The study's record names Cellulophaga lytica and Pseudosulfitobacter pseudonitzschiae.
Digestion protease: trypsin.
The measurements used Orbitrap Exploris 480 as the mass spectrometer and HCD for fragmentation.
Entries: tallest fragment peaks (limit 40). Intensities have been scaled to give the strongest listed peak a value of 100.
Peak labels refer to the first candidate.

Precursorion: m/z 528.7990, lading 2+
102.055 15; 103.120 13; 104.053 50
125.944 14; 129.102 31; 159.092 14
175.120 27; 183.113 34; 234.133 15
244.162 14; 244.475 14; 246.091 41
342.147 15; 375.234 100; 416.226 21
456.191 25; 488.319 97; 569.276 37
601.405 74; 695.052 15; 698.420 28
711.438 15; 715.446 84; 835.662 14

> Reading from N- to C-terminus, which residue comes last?
Arginine, i.e. R.

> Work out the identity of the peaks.
* 175.120 = y1 +R
* 375.234 = y3 +SL
* 488.319 = y4 +L
* 601.405 = y5 +L
* 715.446 = y6 +N
* 342.147 = b3 +[-17.0265]-QVM
* 456.191 = b4 +N
* 569.276 = b5 +L
* 698.420 = y6-NH3
* 183.113 = a2
* 246.091 = internal MN
* 104.053 = M immonium

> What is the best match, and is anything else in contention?
[-17.0265]-QVMNLLSLR, firm

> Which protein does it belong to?
histidine kinase (Celly_1787, F0RBX6, Cellulophaga lytica), residues 154 to 162.

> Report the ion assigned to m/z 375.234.
m/z 375.234 is due to y3, that is, the last 3 residues (SLR), charge 1+.